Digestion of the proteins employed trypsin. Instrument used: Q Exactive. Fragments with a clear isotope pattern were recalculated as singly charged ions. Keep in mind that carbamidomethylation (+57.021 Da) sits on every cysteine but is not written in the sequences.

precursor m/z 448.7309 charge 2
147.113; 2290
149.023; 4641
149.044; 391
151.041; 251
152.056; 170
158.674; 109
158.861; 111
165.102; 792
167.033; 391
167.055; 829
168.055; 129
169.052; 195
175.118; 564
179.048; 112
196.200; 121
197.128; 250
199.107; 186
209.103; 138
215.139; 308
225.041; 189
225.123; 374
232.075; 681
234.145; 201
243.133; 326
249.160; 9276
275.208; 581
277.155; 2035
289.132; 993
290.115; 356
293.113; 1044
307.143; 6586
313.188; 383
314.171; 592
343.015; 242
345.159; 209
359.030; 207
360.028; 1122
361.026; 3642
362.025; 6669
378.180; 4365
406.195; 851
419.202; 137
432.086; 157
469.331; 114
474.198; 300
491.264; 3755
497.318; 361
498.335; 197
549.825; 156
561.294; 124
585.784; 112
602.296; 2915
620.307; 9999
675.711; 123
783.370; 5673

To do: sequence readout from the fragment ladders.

With m/z 448.7309 and charge 2+, the precursor has a neutral mass of 895.447 Da.

y ions, from the C-terminus, starting at water plus a proton (19.018):
y1 147.113: +128.095 = K
y2 307.143: +160.030 = C(+57.02)
y3 378.180: +71.037 = A
y4 491.264: +113.084 = L/I
y5 620.307: +129.043 = E
y6 783.370: +163.063 = Y
Last y -> MH+ (whole peptide): 113.08 = L/I

Here is the b series, read from the N-terminus and starting from a proton (1.007):
b2 277.155: +276.148 = possibly L/I + Y
b3 406.195: +129.040 = E

Match: LYELACK, calculated mass 895.447 Da. These steps cannot tell L from I.

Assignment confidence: 99%
Peak identities: y1 147.11; EL-CO internal 215.14; EL-H2O internal 225.12; AC internal 232.08; EL internal 243.13; a2 249.16; b2 277.16; y2-H2O 289.13; y2-NH3 290.12; YE internal 293.11; y2 307.14; ELA internal 314.17; LAC internal 345.16; y3 378.18; b3 406.20; ELAC internal 474.20; y4 491.26; y5-H2O 602.30; y5 620.31; y6 783.37